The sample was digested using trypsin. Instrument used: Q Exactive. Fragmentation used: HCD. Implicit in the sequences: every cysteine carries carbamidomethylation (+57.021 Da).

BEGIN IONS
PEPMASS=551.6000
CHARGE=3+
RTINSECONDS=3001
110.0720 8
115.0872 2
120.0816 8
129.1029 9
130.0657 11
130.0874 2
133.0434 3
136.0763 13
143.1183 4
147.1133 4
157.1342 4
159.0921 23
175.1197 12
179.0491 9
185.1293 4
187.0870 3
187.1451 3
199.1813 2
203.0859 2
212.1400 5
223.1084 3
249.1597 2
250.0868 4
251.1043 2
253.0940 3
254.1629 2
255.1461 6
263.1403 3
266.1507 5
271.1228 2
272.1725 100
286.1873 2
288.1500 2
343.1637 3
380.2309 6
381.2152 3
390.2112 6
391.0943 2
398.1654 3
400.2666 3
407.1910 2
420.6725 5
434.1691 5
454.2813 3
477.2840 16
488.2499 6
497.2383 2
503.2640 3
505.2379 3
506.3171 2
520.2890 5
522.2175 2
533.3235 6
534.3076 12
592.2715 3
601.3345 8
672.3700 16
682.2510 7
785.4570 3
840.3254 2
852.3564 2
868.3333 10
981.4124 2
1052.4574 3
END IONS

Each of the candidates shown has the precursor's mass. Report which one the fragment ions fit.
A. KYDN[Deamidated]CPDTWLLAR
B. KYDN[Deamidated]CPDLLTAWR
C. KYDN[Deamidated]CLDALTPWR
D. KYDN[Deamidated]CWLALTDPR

Option D. Matched ions (b and y): 5 for A, 5 for B, 7 for C and 12 for D.

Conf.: confident
What each peak is: 175.1197 y1+, 272.1725 y2+, 488.2499 y4+, 601.3345 y5+, 672.3700 y6+, 785.4570 y7+, 407.1910 b3+, 522.2175 b4+, 682.2510 b5+, 868.3333 b6+, 981.4124 b7+, 1052.4574 b8+, 254.1629 y2-H2O+, 255.1461 y2-NH3+, 157.1342 internal-LA-CO, 185.1293 internal-LA, 391.0943 internal-DN[Deamidated]C, 133.0434 imm(C(cam)), 136.0763 imm(Y), 159.0921 imm(W)